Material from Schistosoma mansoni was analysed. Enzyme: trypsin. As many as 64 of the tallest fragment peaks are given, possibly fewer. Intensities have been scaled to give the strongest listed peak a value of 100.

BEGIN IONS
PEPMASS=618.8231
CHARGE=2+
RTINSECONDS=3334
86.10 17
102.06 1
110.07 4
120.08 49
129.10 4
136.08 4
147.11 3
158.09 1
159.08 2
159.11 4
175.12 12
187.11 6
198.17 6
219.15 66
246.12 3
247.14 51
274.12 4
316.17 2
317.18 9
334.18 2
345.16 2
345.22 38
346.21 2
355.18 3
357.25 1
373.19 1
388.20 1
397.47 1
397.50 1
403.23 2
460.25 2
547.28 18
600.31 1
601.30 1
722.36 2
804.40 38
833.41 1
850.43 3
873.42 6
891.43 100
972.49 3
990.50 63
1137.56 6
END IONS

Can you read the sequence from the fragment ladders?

Precursor m/z 618.8231, charge 2+, neutral mass 1235.632 Da.

y series, read from the C-terminus, beginning at water plus a proton (19.018):
y1 175.12: +156.10 = R
y3 345.22: +170.10 = a gap that fits A + V, or G + L/I (order open)
y4 460.25: +115.03 = D
y5 547.28: +87.03 = S
y7 804.40: +257.12 = a gap that fits A + W, or E + K, or E + Q (order open)
y8 891.43: +87.03 = S
y9 990.50: +99.07 = V
y10 1137.56: +147.06 = F
From the last y ion up to MH+: 99.08 = V

b series, N-terminal residue first, counted from a proton (1.007):
b2 247.14: +246.13 = a gap that fits F + V (order open)
b3 346.21: +99.07 = V

Together the steps give VFVS[gap 257.12]SD[gap 170.10]R, with each open stretch written as its mass.

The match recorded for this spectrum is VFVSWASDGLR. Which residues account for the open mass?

257.12: WA, 257.116 by calculation
170.10: GL, 170.106 by calculation
Its calculated mass is 1235.630 Da, and the precursor gives 1235.632.

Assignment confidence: high
Labelled peaks: y1 at 175.12 | y3 at 345.22 | y4 at 460.25 | y5 at 547.28 | y7 at 804.40 | y8 at 891.43 | y9 at 990.50 | y10 at 1137.56 | b2 at 247.14 | b3 at 346.21 | y1-NH3 at 158.09 | y6-H2O at 600.31 | y8-H2O at 873.42 | y9-H2O at 972.49 | a2 at 219.15 | int(AS) at 159.08 | int(VS-CO) at 159.11 | int(VS) at 187.11 | int(SW-CO) at 246.12 | int(SW) at 274.12 | int(FVS-H2O) at 316.17 | int(FVS) at 334.18 | int(SWA) at 345.16 | int(VSW-H2O) at 355.18 | int(VSW) at 373.19 | Imm-L/I at 86.10 | Imm-F at 120.08